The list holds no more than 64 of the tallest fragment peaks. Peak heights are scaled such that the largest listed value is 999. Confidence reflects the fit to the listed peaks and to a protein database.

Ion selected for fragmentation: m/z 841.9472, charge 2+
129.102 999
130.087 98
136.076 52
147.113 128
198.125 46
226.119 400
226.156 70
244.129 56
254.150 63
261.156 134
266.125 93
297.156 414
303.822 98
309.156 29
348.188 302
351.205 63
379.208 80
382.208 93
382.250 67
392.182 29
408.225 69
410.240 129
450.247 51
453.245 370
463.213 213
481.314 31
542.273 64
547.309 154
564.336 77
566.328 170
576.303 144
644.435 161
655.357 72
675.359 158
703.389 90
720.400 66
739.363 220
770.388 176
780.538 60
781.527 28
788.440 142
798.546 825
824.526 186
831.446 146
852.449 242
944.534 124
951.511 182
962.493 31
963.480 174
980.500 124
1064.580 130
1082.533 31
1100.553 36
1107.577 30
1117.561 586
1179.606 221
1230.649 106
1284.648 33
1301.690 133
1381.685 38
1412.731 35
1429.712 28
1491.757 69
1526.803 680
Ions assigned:
129.102 a1
130.087 y1-NH3
136.076 imm(Y)
147.113 y1
198.125 PQ-CO internal
226.119 PQ internal
226.156 a2
244.129 y2-NH3
254.150 b2
261.156 y2
266.125 HQ internal
297.156 PQA internal
348.188 y3
379.208 IHQ internal
382.208 b3
392.182 YLD internal
410.240 PQAI internal
450.247 QAIH internal
453.245 b4
463.213 y4
542.273 HQLY internal
566.328 b5
576.303 y5
675.359 PQAIHQ internal
703.389 b6
739.363 y6
831.446 b7
852.449 y7
944.534 b8
962.493 y8-H2O
963.480 y8-NH3
980.500 y8
1100.553 y9-NH3
1117.561 y9
1230.649 y10
1284.648 y11-NH3
1301.690 y11
1412.731 y12-NH3
1526.803 y13
Suggested sequence: (+57.02)-VPQAIHQLYLDSNK, probability 90%
Elemental formula: C75H119N21O23 | Intensity explained: 70% | Bond coverage: 13 of 13 | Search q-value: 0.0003 | From protein: Prolargin (Prelp, Q9JK53) | Organism: Mus musculus | Precursor neutral mass: 1681.880 Da | Stretches of unproven order: none

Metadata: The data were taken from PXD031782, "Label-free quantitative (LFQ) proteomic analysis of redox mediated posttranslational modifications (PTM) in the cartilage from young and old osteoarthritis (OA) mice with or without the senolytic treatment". The specimen is from Mus musculus. The sample: strain: C57BL/6; material: knee joint cartilage; health: osteoarthritis (anterior cruciate ligament transection). Peptides were produced with trypsin as the protease. MS instrument: Q Exactive HF.